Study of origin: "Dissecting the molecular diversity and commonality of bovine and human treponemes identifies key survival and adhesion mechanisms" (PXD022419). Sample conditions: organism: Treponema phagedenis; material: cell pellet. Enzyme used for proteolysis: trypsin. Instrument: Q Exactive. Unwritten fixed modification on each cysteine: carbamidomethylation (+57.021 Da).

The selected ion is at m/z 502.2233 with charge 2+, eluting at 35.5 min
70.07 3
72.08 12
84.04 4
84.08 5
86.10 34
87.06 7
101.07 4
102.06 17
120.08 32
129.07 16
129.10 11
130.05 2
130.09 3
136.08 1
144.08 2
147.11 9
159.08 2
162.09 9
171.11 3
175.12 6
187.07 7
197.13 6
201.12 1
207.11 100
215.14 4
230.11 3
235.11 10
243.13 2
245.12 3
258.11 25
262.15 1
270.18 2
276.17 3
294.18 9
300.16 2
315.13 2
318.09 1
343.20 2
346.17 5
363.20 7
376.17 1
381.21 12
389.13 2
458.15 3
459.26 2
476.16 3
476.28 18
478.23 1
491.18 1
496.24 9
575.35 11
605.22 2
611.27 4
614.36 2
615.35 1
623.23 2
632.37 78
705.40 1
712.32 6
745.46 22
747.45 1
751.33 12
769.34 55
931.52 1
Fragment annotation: 147.11 is y1 +K, 294.18 is y2 +F, 381.21 is y3 +S, 496.24 is y4 +D, 611.27 is y5 +D, 712.32 is y6 +T, 769.34 is y7 +G, 235.11 is b2 +SF, 623.23 is b6, 129.10 is y1-H2O, 130.09 is y1-NH3, 276.17 is y2-H2O, 363.20 is y3-H2O, 478.23 is y4-H2O, 751.33 is y7-H2O, 376.17 is y7-H2O^2, 605.22 is b6-H2O, 207.11 is a2, 159.08 is int(GT), 318.09 is int(DDS), 389.13 is int(GTDD), 84.08 is immonium K-NH3, 120.08 is immonium F
Best candidate: SFGTDDSFK
P(correct): 0.99
Molecular formula: C44H62N10O17
Mass error: +2.6 ppm
Intensity explained: 48%
Bonds covered: 7 of 8
From protein: Transcription antitermination protein NusB (nusB, A0A0B7GU81)
Order not shown by the fragments: S1-F2